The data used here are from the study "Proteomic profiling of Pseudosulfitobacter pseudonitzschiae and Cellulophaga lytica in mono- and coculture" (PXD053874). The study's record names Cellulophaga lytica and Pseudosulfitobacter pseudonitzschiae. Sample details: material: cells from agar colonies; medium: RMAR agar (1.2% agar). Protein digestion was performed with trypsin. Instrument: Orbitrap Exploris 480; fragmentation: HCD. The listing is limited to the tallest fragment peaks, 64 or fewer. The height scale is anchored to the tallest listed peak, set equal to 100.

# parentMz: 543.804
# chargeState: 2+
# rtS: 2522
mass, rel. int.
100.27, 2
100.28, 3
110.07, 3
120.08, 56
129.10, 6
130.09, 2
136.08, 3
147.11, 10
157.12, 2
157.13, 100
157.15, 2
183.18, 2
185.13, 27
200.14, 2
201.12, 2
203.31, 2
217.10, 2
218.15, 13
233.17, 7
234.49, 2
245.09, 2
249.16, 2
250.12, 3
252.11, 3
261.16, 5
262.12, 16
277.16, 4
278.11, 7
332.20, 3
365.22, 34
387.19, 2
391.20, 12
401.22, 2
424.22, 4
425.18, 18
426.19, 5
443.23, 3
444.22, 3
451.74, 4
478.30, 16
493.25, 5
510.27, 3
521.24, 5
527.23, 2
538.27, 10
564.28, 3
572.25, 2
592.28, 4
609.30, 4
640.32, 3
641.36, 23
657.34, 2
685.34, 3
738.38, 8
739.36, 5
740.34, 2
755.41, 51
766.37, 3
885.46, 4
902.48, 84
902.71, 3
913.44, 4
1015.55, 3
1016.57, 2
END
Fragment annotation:
- 147.11: y1 +K
- 218.15: y2 +A
- 365.22: y3 +F
- 478.30: y4 +L
- 641.36: y5 +Y
- 755.41: y6 +N
- 902.48: y7 +F
- 451.74: y7(2+)
- 185.13: b2 +AL
- 332.20: b3 +F
- 609.30: b5 +NY
- 129.10: y1-18
- 130.09: y1-17
- 200.14: y2-18
- 201.12: y2-17
- 738.38: y6-17
- 443.23: y7-17(2+)
- 592.28: b5-17
- 157.13: a2
- 233.17: int. LF-28
- 249.16: int. YL-28
- 250.12: int. NY-28
- 261.16: int. LF
- 262.12: int. FN
- 277.16: int. YL
- 278.11: int. NY
- 391.20: int. NYL
- 424.22: int. YLF
- 425.18: int. FNY
- 538.27: int. LFNY
- 120.08: immonium F
- 136.08: immonium Y
Best candidate: ALFNYLFAK (0.99)
PTMs: none | Bond coverage: 7 of 8 | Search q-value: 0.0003 | Peptide ends: one end was not made by the enzyme